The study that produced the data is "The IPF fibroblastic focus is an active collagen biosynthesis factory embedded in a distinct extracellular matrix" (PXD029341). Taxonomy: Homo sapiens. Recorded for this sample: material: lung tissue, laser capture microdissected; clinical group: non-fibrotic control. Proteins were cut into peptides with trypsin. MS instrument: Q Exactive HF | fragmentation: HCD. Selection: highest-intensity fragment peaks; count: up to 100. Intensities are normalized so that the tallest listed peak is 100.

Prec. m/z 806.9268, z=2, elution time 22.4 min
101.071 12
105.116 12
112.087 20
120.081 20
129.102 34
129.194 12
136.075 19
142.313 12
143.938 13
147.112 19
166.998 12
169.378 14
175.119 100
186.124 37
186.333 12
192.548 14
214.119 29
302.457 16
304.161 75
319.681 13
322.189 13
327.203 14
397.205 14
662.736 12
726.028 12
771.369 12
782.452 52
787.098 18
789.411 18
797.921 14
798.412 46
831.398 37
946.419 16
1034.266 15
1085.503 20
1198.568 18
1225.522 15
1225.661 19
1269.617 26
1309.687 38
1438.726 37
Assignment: NVIALRDQQAAEER - probable
Matched intensity: 60%
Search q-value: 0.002
From protein: Thromboxane-A synthase (TBXAS1, P24557)
Taxon: Homo sapiens
Stretches of unproven order: N1-V2, A4-R6, Q8-E12
Annotation: 101.071 imm(Q), 112.087 imm(R-NH3), 175.119 y1, 186.124 a2, 214.119 b2, 304.161 y2, 327.203 b3, 782.452 b7, 797.921 precursor-H2O(2+), 798.412 precursor-NH3(2+), 831.398 y7, 946.419 y8, 1085.503 y9-NH3, 1269.617 y11-NH3, 1309.687 b12, 1438.726 b13